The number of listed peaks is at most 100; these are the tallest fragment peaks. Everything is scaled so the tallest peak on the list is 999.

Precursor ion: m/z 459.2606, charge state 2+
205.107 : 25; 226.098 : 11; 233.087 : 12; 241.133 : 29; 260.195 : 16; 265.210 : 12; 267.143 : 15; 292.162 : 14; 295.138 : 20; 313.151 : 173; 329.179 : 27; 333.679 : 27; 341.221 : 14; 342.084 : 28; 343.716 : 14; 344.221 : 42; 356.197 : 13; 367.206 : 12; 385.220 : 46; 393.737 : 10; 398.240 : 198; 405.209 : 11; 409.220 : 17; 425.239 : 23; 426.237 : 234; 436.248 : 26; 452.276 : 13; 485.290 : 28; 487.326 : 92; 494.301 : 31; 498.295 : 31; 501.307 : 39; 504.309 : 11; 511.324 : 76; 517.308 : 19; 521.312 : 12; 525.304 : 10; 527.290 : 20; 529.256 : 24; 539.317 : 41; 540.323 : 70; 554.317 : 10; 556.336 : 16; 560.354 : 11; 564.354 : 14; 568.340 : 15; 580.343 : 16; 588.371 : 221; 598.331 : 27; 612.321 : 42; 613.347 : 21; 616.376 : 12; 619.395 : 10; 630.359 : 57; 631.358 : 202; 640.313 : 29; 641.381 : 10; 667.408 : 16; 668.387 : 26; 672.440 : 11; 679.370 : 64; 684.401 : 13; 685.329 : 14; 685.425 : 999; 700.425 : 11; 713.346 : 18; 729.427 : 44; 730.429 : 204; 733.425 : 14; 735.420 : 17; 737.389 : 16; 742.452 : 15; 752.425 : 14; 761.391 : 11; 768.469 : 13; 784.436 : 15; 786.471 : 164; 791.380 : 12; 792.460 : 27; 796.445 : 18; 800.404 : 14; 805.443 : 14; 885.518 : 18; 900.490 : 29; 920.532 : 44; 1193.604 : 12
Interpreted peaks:
m/z 260.20: y2 +LK
m/z 487.33: y4 +NI
m/z 588.37: y5 +T
m/z 685.43: y6 +P
m/z 786.47: y7 +T
m/z 393.74: y7^2
m/z 667.41: y6-H2O
m/z 668.39: y6-NH3
m/z 768.47: y7-H2O
m/z 385.22: y7-NH3^2
m/z 640.31: b6-H2O
m/z 295.14: internal PTN-H2O
m/z 313.15: internal PTN
m/z 329.18: internal TNI
m/z 426.24: internal PTNI
m/z 539.32: internal PTNIL
Best candidate: MTPTNILK
Conf.: 99%
Also possible: none
Modifications: none; Elemental formula: C40H72N10O12S; Precursor mass error: +1.6 ppm; Bonds covered: 5 of 7; Measured neutral mass: 916.507 Da

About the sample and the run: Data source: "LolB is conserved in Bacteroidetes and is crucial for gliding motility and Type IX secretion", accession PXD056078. The sample material stems from Flavobacterium johnsoniae. Proteins were proteolysed with trypsin. The data come from timsTOF Pro.